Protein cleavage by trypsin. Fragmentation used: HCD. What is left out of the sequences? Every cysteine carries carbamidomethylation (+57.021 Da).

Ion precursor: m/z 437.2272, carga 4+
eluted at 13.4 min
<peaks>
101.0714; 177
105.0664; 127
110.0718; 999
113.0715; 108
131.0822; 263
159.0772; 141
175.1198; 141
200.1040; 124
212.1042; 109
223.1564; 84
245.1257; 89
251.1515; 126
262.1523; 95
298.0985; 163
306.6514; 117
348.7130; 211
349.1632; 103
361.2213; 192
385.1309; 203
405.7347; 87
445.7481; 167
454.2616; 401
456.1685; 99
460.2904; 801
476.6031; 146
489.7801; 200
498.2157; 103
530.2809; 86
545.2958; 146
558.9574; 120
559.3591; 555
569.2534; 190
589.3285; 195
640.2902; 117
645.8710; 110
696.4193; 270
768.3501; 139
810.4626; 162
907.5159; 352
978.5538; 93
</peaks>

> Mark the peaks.
175.1198: y1+ | 262.1523: y2+ | 361.2213: y3+ | 460.2904: y4+ | 559.3591: y5+ | 696.4193: y6+ | 348.7130: y6++ | 810.4626: y7+ | 405.7347: y7++ | 907.5159: y8+ | 454.2616: y8++ | 978.5538: y9+ | 489.7801: y9++ | 589.3285: y11++ | 645.8710: y12++ | 476.6031: y13+++ | 558.9574: y15+++ | 159.0772: b2+ | 456.1685: b4+ | 569.2534: b5+ | 640.2902: b6+ | 768.3501: b7+ | 245.1257: y2-NH3+ | 445.7481: y8-NH3++ | 545.2958: y10-NH3++ | 131.0822: a2+ | 200.1040: int AQ | 212.1042: int PN | 223.1564: int HL-CO | 251.1515: int HL | 298.0985: int CH | 349.1632: int PNH | 385.1309: int SCH | 498.2157: int SCHL | 101.0714: imm Q | 110.0718: imm H

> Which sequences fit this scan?
ASCHLAQAPNHVVVSR
Estimated probability: 99%

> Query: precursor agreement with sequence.
The calculated m/z comes out at 437.2271, for an error of +0.3 ppm.

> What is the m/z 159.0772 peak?
It is b2+ at m/z 159.0772: the first 2 residues (AS), charge 1+.

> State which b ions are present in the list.
b2, b4, b5, b6 and b7.

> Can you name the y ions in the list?
y1, y2, y3, y4, y5, y6, y7, y8, y9, y11, y12, y13 and y15.